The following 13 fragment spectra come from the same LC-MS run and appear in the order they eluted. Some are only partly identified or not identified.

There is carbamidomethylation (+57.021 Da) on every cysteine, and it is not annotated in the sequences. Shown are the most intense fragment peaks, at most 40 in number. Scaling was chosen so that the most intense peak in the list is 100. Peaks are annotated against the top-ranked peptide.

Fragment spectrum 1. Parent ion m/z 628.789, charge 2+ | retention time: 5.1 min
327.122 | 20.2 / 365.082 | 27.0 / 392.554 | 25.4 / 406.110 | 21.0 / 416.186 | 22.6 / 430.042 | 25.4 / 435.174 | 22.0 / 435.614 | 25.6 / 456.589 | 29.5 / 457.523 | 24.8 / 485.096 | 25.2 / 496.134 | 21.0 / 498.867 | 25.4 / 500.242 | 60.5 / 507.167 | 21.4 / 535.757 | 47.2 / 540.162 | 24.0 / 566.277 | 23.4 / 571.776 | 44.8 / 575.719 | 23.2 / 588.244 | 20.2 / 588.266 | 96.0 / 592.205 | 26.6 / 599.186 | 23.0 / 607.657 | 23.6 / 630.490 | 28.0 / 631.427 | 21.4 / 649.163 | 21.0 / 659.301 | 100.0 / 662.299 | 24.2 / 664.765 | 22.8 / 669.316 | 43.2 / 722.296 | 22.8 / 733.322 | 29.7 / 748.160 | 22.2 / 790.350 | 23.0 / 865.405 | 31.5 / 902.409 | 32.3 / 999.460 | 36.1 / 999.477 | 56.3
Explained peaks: 588.266 -> y_6; 659.301 -> y_7 +A; 902.409 -> y_9 +DK; 999.477 -> y_10 +P; 500.242 -> y_10²⁺; 535.757 -> y_11²⁺ +A; 669.316 -> b_7; 416.186 -> y_4-H2O
Suggested sequence: N[Deamidated]AAPDKAPGSGDR
ID confidence: 65%
Also possible: anything else [35%]

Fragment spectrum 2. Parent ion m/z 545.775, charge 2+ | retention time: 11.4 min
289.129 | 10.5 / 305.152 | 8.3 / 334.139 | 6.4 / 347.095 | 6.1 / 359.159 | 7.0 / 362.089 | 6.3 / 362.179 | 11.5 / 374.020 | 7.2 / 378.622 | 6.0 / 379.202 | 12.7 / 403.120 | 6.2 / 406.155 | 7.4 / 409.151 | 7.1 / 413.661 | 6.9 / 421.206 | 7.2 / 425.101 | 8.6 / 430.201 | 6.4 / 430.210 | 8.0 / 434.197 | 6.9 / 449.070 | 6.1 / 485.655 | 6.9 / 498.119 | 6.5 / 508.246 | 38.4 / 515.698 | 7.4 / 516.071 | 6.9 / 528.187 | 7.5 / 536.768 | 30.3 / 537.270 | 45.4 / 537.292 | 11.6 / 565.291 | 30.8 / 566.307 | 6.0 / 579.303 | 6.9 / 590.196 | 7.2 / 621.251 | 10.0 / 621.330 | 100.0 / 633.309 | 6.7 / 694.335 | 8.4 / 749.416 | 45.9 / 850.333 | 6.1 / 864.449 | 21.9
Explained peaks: 379.202 -> y_3 +GFR; 508.246 -> y_4 +E; 621.330 -> y_5 +I; 749.416 -> y_6 +K; 864.449 -> y_7 +D; 362.179 -> y_3-NH3; 565.291 -> b_5-H2O; 694.335 -> b_6-H2O; 536.768 -> prec-H2O²⁺; 334.139 -> internal EGF
Suggested sequence: EPDKIEGFR
ID confidence: 99%
Cleavages seen: 5 of 8

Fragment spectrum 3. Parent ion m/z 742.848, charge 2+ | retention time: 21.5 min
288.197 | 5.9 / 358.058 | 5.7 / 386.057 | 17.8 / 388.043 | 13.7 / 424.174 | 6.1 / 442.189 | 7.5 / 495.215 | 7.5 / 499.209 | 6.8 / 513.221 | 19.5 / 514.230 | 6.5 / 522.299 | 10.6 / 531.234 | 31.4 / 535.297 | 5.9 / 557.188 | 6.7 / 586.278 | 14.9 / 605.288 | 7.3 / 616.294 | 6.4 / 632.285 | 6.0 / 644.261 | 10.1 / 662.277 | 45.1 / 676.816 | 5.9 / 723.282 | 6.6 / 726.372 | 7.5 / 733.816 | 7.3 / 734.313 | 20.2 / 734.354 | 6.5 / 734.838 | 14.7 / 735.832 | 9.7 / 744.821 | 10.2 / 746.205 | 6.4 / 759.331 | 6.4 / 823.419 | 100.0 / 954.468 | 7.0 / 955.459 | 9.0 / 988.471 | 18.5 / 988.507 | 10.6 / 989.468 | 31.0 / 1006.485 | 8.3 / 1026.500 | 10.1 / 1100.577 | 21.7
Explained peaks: 288.197 -> y_2 +LR; 726.372 -> y_6; 823.419 -> y_7 +P; 954.468 -> y_8 +M; 531.234 -> b_6; 662.277 -> b_7 +M; 759.331 -> b_8 +P; 442.189 -> b_5-H2O; 513.221 -> b_6-H2O; 644.261 -> b_7-H2O
Suggested sequence: SPSSTAMPPPEDLR
ID confidence: 60%
Also possible: anything else [40%]

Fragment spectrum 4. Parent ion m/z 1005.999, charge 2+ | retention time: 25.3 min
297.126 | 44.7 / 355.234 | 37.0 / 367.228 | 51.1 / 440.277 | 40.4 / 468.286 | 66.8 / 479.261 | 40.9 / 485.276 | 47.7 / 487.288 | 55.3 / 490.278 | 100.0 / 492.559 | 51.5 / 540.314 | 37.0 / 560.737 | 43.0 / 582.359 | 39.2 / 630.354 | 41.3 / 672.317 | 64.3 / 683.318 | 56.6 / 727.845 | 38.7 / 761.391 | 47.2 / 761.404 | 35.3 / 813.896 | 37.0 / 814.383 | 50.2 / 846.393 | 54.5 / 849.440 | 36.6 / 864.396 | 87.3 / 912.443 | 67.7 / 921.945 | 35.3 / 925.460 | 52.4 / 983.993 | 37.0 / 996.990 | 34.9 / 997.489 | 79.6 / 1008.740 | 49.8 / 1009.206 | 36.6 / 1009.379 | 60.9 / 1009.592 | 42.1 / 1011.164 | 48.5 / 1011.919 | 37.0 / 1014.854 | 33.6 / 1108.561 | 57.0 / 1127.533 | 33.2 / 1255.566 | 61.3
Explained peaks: 490.278 -> y_4; 761.404 -> y_7 +DGV; 1255.566 -> y_12; 727.845 -> y_14²⁺ +AQ; 813.896 -> y_16²⁺ +TA; 864.396 -> y_17²⁺ +T; 683.318 -> b_14²⁺; 912.443 -> y_18-NH3²⁺; 367.228 -> b_4-H2O; 468.286 -> b_5-H2O; 925.460 -> b_10-NH3; 996.990 -> prec-H2O²⁺; 997.489 -> prec-NH3²⁺
Suggested sequence: GILTTAAQEGGHNDGVETIK
ID confidence: 45%
Also possible: anything else [55%]

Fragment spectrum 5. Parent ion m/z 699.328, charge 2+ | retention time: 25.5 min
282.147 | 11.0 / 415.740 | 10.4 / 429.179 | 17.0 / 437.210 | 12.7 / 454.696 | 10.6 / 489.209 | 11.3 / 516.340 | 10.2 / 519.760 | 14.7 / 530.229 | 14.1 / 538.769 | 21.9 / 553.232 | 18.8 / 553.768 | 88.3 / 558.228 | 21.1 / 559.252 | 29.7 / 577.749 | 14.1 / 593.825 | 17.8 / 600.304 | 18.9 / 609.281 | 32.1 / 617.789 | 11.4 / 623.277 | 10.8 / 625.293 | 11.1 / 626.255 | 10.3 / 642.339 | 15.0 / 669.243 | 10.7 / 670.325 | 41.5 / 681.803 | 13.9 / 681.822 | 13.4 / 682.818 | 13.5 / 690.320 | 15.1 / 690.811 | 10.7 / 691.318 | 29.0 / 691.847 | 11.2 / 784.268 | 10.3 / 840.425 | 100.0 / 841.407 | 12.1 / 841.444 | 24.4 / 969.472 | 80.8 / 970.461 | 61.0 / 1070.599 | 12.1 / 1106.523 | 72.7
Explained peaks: 670.325 -> y_5; 840.425 -> y_7 +GI; 969.472 -> y_8 +E; 1106.523 -> y_9 +H; 553.768 -> y_9²⁺; 617.789 -> y_10²⁺ +Q; 429.179 -> b_3 +YQH; 558.228 -> b_4 +E; 609.281 -> y_10-NH3²⁺; 530.229 -> b_9-NH3²⁺; 690.320 -> prec-H2O²⁺; 690.811 -> prec-NH3²⁺; 437.210 -> internal HEGI
Suggested sequence: YQHEGINSFFR
ID confidence: 90%
Cleavages seen: 5 of 10

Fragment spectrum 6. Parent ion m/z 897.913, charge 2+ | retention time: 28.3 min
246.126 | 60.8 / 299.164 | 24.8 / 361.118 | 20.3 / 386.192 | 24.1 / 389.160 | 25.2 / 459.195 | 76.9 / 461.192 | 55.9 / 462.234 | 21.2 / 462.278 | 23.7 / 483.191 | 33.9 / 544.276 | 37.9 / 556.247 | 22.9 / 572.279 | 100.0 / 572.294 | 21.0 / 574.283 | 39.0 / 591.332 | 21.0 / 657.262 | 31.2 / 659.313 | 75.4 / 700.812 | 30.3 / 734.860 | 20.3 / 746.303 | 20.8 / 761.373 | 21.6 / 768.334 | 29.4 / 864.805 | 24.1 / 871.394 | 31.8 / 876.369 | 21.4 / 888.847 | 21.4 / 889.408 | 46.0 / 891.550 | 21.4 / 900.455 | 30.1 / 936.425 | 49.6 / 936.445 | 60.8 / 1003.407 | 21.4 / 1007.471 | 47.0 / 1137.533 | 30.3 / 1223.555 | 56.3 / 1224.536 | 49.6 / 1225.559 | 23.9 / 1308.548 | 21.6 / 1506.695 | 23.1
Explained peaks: 591.332 -> y_5; 936.445 -> y_8 +CGQ; 1007.471 -> y_9 +A; 1223.555 -> y_11 +SE; 761.373 -> y_14²⁺ +NAL; 459.195 -> b_4; 572.279 -> b_5 +L; 659.313 -> b_6 +S; 246.126 -> a_2; 889.408 -> prec-NH3²⁺; 361.118 -> internal EAC
Suggested sequence: CINALSEACGQEITTK
ID confidence: 90%
Cleavages seen: 7 of 15

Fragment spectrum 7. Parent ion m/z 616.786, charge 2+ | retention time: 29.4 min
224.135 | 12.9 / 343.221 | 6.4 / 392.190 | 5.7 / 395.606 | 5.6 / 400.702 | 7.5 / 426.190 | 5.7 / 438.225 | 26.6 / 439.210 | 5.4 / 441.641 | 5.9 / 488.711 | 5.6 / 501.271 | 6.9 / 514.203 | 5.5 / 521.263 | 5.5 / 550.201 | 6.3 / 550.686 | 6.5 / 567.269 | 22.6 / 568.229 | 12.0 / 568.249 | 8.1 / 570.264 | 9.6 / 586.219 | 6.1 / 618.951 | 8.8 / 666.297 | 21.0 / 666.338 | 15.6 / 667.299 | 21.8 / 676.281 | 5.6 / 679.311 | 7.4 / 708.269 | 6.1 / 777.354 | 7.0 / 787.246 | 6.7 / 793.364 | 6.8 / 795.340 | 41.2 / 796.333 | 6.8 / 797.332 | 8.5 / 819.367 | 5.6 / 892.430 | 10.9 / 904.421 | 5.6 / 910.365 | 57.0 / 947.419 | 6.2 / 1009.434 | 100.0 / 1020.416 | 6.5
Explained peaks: none made
Suggested sequence: unassigned

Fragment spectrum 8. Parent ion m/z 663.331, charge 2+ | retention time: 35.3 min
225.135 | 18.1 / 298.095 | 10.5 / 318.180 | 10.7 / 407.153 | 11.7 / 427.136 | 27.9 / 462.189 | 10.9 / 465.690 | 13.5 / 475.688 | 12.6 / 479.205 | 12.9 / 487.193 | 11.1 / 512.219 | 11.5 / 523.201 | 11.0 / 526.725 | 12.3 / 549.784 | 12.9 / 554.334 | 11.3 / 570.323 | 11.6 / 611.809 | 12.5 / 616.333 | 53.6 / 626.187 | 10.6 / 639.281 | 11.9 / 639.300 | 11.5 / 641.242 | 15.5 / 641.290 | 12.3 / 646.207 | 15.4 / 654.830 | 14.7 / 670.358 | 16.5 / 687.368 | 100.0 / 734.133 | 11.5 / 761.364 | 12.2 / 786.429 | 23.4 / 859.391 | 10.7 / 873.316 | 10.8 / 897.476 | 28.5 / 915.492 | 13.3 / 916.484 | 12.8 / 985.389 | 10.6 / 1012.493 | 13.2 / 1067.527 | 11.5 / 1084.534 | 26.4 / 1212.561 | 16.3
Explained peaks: 616.333 -> y_5; 687.368 -> y_6 +A; 786.429 -> y_7 +V; 1012.493 -> y_9 +D[Dehydrated]E; 1212.561 -> y_11 +EA; 639.281 -> b_6; 897.476 -> y_8-H2O
Suggested sequence: LEAD[Dehydrated]EVAAQLER
ID confidence: 20%
Also possible: LEADE[Dehydrated]VAAQLER [20%]; anything else [60%]
The doubt is over which residue is modified.

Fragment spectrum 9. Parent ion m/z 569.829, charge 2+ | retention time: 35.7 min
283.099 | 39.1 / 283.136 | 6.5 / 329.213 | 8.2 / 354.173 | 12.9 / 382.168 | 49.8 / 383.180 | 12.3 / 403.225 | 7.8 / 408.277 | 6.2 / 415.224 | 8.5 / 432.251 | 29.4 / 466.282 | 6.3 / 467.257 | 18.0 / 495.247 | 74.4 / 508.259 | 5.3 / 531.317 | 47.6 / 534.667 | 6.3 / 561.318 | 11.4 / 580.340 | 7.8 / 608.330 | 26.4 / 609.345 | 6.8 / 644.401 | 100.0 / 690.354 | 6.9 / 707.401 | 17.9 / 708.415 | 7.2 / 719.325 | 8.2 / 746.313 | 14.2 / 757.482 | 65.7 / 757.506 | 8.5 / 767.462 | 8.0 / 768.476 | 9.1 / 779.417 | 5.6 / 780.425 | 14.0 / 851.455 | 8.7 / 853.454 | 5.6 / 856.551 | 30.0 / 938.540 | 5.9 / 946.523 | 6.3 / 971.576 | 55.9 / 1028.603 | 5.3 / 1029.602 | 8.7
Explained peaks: none made
Suggested sequence: no confident match

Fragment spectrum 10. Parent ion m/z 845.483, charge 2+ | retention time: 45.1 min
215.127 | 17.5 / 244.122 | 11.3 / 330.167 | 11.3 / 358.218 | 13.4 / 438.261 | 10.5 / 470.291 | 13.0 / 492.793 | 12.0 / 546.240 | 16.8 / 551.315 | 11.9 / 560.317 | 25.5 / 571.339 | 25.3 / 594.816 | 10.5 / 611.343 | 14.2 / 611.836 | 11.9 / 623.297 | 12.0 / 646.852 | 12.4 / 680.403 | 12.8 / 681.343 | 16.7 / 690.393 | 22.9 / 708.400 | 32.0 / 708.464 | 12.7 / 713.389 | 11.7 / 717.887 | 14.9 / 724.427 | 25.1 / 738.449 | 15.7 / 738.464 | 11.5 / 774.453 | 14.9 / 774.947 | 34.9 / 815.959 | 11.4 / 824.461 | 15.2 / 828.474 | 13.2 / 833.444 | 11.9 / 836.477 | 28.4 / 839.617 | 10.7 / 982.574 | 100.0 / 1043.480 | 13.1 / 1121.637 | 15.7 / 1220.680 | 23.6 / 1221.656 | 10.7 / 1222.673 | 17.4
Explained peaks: 738.464 -> y_6; 982.574 -> y_8 +PF; 560.317 -> y_9²⁺ +H; 1220.680 -> y_10 +T; 774.453 -> y_13²⁺ +TLI; 470.291 -> b_5; 571.339 -> b_6 +T; 708.400 -> b_7 +H; 594.816 -> b_11²⁺; 551.315 -> y_9-H2O²⁺; 690.393 -> b_7-H2O; 680.403 -> a_7; 836.477 -> prec-H2O²⁺
Suggested sequence: AATLITHPFHVITLR
ID confidence: 80%
Also possible: anything else [20%]

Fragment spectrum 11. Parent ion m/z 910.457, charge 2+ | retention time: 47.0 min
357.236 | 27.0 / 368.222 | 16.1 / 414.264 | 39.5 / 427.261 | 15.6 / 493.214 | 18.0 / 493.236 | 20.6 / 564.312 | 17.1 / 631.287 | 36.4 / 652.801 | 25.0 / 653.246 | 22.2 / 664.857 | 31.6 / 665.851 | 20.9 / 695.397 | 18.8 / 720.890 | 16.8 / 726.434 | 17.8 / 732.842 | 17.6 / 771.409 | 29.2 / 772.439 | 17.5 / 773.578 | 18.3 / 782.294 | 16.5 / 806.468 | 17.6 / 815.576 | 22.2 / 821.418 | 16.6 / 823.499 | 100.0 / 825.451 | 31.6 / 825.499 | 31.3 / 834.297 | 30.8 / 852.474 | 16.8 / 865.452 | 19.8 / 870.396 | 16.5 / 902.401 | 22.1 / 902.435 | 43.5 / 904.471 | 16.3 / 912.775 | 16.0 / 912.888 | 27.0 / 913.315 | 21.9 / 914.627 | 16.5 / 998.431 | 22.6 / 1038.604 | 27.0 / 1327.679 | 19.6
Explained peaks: 414.264 -> y_4; 726.434 -> y_7 +LAQ; 823.499 -> y_8 +P; 1038.604 -> y_10 +SK; 1327.679 -> y_12 +CE; 720.890 -> y_13²⁺ +L; 771.409 -> y_14²⁺ +T; 493.236 -> b_4; 653.246 -> b_5 +C; 782.294 -> b_6 +E; 806.468 -> y_8-NH3; 631.287 -> b_11-NH3²⁺; 564.312 -> internal PLAQGP
Suggested sequence: YDTLCESKPLAQGPLK
ID confidence: 90%
Cleavages seen: 8 of 15

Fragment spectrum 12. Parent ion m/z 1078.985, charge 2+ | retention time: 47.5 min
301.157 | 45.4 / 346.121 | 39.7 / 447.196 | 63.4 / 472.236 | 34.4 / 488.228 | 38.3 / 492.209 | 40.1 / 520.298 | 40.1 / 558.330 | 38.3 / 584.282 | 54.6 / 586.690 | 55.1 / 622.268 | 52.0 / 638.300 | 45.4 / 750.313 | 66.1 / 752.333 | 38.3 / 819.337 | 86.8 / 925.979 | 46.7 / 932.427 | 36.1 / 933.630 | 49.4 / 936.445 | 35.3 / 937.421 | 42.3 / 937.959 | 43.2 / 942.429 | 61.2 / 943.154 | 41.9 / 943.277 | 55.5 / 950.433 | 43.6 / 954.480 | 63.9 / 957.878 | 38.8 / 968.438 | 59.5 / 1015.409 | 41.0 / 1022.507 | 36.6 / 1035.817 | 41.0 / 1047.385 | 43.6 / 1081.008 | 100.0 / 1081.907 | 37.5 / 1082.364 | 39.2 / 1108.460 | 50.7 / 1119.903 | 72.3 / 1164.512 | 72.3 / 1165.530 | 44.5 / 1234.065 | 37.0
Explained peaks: 936.445 -> y_7; 1108.460 -> y_9 +N[Deamidated]G; 942.429 -> y_17²⁺; 622.268 -> b_6; 750.313 -> b_7 +Q; 950.433 -> b_9 +SI; 1164.512 -> b_11 +VN[Deamidated]; 819.337 -> b_8-H2O; 932.427 -> b_9-H2O
Suggested sequence: LCGSGFQSIVN[Deamidated]GCQEICVK
ID confidence: 60%
Also possible: LCGSGFQSIVNGCQ[Deamidated]EICVK [5%]; anything else [35%]
The doubt is over which residue is modified.

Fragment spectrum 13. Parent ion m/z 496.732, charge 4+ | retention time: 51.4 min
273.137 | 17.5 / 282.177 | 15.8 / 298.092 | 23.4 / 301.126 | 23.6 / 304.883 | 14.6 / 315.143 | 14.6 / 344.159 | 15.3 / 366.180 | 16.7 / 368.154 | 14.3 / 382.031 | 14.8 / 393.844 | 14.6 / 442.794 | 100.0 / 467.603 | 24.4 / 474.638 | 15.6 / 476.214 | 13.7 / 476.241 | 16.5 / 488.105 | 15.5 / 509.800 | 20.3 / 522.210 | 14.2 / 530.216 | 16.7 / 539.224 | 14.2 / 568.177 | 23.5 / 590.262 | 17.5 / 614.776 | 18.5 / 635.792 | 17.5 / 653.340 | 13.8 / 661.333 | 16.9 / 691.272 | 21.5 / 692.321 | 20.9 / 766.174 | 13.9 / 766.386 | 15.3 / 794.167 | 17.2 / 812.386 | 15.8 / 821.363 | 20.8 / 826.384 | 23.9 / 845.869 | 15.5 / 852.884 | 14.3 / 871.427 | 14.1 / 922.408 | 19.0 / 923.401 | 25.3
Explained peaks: 661.333 -> y_5; 821.363 -> y_6 +C; 922.408 -> y_7 +T; 282.177 -> b_3 +PAL; 826.384 -> b_8; 614.776 -> y_10-NH3²⁺
Suggested sequence: PALDDLNSHVTCSVYHR
ID confidence: 70%
Also possible: anything else [30%]

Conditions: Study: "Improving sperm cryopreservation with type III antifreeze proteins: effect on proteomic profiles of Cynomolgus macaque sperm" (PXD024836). Washed sperm were sonicated in lysis buffer, and protein was quantified by BCA and digested with trypsin. Peptides were separated on a 25 cm C18 column with a nanoElute UHPLC and analysed label-free on a timsTOF Pro in PASEF mode. Sample details: organism: Macaca fascicularis; material: sperm. The proteins underwent trypsin digestion. Spectra from timsTOF Pro.